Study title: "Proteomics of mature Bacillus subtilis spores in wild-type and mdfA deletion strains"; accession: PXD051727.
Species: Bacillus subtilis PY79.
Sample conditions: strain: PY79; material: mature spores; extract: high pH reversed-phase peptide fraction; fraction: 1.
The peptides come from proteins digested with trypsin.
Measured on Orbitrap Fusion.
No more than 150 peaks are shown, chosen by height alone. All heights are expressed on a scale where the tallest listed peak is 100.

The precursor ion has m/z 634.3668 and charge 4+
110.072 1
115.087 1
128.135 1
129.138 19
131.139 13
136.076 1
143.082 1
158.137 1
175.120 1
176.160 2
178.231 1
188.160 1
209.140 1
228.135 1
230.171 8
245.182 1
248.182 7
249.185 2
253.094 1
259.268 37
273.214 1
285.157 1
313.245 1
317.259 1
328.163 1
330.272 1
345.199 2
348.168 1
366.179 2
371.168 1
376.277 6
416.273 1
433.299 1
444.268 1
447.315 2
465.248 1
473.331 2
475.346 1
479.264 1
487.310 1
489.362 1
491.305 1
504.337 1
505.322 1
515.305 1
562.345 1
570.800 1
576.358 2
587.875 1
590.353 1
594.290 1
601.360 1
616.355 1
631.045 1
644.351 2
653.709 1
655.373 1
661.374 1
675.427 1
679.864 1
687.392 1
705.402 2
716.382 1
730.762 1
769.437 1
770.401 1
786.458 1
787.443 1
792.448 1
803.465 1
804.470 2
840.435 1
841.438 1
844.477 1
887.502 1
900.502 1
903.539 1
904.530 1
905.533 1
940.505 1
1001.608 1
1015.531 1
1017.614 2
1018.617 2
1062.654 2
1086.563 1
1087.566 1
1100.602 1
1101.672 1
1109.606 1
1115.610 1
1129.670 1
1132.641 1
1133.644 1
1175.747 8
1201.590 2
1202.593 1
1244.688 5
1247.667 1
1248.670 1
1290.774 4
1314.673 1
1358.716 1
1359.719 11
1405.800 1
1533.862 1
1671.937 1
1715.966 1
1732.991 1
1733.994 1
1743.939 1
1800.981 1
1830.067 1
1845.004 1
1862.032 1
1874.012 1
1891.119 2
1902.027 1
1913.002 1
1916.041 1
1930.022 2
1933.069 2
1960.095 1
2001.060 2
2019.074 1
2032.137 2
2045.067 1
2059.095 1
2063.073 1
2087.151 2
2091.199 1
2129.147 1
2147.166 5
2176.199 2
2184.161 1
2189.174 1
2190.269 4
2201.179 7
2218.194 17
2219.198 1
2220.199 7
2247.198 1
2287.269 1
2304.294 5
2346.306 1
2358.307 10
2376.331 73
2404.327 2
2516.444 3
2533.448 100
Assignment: [TMT6plex]-DVAEK[TMT6plex]QDDIK[TMT6plex]EEAK[TMT6plex]
Chance of being right: 0.99
Mods: a TMT 6/10/11-plex tag on the N-terminus, a TMT 6/10/11-plex tag on K5, a TMT 6/10/11-plex tag on K10 and a TMT 6/10/11-plex tag on K14
Calculated monoisotopic mass: 2533.4411 Da
Mass error: -1.2 ppm
Protein: Glycine--tRNA ligase beta subunit (glyS, P54381)
Observed mass: 2533.438 Da
Annotated peaks: 376.277 y1 +K[TMT6plex]; 447.315 y2 +A; 576.358 y3 +E; 705.402 y4 +E; 1062.654 y5 +K[TMT6plex]; 1175.747 y6 +I; 1290.774 y7 +D; 1405.800 y8 +D; 1533.862 y9 +Q; 1891.119 y10 +K[TMT6plex]; 631.045 y10³⁺; 2091.199 y12 +AE; 2190.269 y13 +V; 730.762 y13³⁺; 345.199 b1 +[TMT6plex]-D; 444.268 b2 +V; 515.305 b3 +A; 644.351 b4 +E; 1001.608 b5 +K[TMT6plex]; 1129.670 b6 +Q; 1244.688 b7 +D; 1359.719 b8 +D; 1830.067 b10 +IK[TMT6plex]; 653.709 b11³⁺ +E; 687.392 y4-H2O; 416.273 a2; 487.310 a3; 616.355 a4; 1101.672 a6; 230.171 cleaved tag; 128.135 tag reporter; 129.138 tag reporter; 131.139 tag reporter